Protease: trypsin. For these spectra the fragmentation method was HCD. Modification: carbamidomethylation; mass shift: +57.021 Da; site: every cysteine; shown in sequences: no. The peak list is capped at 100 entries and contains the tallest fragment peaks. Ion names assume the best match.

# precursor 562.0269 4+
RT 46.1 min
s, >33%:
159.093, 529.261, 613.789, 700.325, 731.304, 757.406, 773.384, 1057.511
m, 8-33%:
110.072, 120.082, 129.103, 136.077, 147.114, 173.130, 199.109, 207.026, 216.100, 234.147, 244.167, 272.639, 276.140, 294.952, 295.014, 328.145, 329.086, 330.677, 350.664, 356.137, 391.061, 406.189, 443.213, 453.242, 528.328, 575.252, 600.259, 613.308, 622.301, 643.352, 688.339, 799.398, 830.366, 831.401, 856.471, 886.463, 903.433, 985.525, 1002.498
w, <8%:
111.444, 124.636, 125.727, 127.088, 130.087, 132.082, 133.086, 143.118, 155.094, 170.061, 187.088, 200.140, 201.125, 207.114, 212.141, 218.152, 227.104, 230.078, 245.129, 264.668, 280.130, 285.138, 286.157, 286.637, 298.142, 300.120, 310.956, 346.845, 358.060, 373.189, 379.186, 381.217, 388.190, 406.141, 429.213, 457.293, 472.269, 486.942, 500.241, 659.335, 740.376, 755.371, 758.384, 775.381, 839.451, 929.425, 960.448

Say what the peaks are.
110.072 (H immonium), 120.082 (F immonium), 129.103 (y1-H2O), 130.087 (y1-NH3), 147.114 (y1), 159.093 (W immonium), 212.141 (b2-CH4SO), 234.147 (y2), 276.140 (b2), 280.130 (internal PEA-H2O), 298.142 (internal PEA), 300.120 (internal PSD), 373.189 (b3), 379.186 (b7-H2O(2+)), 381.217 (y3), 388.190 (b7(2+)), 443.213 (b8-H2O(2+)), 500.241 (internal PSDLS), 529.261 (y9(2+)), 575.252 (b5), 613.789 (y10-NH3(2+)), 622.301 (y10(2+)), 688.339 (b6), 700.325 (b18(3+)), 775.381 (b7), 903.433 (b8), 960.448 (y8), 1002.498 (b9), 1057.511 (y9)

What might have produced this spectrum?
1. M[Oxidation]KPSDLSQVWPEANQHFSK (0.99)

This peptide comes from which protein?
CCR4-NOT transcription complex subunit 1 (CNOT1, A5YKK6), residues 824 to 842.

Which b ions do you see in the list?
b2, b3, b5, b6, b7, b8, b9 and b18.